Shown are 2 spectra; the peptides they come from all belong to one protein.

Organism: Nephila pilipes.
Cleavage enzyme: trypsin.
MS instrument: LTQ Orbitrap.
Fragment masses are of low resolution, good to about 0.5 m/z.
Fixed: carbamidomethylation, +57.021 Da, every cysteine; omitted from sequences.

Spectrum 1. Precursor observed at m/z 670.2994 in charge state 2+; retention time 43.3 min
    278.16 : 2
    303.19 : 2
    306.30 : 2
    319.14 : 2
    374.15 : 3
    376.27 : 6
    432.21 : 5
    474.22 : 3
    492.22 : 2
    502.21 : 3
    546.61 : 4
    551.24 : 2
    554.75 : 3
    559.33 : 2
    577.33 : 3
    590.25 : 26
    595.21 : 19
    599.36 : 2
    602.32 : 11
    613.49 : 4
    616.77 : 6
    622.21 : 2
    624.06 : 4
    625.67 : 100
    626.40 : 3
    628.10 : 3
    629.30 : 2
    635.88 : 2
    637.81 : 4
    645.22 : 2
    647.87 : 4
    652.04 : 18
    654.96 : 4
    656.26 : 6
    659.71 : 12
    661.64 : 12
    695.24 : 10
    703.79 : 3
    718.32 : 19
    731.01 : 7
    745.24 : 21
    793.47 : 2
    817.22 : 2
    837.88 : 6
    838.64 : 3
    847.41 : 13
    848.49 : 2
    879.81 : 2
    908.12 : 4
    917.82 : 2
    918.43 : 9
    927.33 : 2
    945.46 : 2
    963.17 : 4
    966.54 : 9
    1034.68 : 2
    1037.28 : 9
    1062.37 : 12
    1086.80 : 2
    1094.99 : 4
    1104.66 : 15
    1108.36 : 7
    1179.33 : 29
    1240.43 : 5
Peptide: GYGPGYGGEGAAAAAA - confident
Interpreted peaks: {"y4+": 303.19, "y5+": 374.15, "b5+": 432.21, "y7+": 502.21, "b6-H2O+": 577.33, "b6+": 595.21, "a7+": 624.06, "b7+": 652.04, "y10+": 745.24, "b12+": 1037.28, "y13+": 1062.37, "b13+": 1108.36, "b14+": 1179.33}

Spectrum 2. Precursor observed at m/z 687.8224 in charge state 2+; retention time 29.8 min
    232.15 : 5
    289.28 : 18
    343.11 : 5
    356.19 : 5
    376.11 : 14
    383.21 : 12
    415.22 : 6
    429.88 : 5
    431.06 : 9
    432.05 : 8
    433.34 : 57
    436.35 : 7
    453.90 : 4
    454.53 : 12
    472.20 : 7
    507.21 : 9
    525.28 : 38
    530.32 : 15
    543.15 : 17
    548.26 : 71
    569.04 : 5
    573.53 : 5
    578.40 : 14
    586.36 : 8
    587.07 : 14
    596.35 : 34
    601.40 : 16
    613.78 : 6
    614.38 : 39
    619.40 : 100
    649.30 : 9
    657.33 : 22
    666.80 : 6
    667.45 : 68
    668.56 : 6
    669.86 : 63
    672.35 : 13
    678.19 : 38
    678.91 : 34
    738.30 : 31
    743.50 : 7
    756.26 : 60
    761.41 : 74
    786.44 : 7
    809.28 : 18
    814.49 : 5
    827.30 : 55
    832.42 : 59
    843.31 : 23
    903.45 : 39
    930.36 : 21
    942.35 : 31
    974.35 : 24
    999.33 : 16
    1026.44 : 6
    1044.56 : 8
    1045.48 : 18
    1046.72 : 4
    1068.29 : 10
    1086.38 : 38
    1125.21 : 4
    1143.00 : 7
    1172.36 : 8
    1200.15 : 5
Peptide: GGSGAAAAAAAGSGEGGR - confident
Interpreted peaks: {"y2+": 232.15, "y3+": 289.28, "b6-H2O+": 383.21, "b7+": 472.20, "b8-H2O+": 525.28, "b8+": 543.15, "y15-H2O++": 578.40, "a9+": 586.36, "b9-H2O+": 596.35, "y7-H2O+": 601.40, "b9+": 614.38, "y7+": 619.40, "a10+": 657.33, "y8-H2O+": 672.35, "parent-H2O++": 678.91, "b11-H2O+": 738.30, "y9-H2O+": 743.50, "b11+": 756.26, "y9+": 761.41, "y10-H2O+": 814.49, "y10+": 832.42, "y11+": 903.45, "y12+": 974.35, "y13+": 1045.48, "b15+": 1086.38}

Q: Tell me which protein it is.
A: Major ampullate spidroin 3B variant 1 (MaSp3B1, A0A8X6QY90).

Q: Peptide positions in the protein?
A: GGSGAAAAAAAGSGEGGR (449-466), GYGPGYGGEGAAAAAA (778-793).

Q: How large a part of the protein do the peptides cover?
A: Coverage: 34 of 1168 residues, 3%.